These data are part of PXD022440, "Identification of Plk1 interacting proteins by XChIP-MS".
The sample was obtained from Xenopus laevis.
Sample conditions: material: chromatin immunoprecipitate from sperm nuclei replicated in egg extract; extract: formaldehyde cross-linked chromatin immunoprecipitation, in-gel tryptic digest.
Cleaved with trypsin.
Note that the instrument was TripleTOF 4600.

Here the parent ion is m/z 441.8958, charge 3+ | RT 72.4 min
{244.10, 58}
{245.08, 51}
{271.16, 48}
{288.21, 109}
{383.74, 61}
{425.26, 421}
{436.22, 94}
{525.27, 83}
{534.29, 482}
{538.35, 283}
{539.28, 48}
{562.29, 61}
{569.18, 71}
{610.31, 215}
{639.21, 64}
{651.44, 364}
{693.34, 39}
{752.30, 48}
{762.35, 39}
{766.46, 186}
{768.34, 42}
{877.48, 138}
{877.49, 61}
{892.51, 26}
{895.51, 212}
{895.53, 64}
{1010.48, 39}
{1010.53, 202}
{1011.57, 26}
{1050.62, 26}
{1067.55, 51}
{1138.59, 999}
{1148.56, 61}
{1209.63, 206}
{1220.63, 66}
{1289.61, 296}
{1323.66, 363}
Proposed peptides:
1. NAAGDEDLLHLR | 0.99
Modifications: none
Theoretical neutral mass: 1322.6579 Da
Mass error: +5.8 ppm
Intensity explained: 68%
Bonds covered: 10 of 11
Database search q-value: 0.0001
Neutral mass: 1322.666 Da
Residues the ladder does not order: L11-R12
Fragment assignments: 1138.59: y10; 534.29: y9++; 425.26: y3; 651.44: y5; 538.35: y4; 895.51: y7; 1209.63: y11; 1010.53: y8; 766.46: y6; 288.21: y2; 436.22: p-NH3+++; 525.27: y9-H2O++; 383.74: y6++; 877.49: y7-H2O; 244.10: int AGD; 1067.55: y9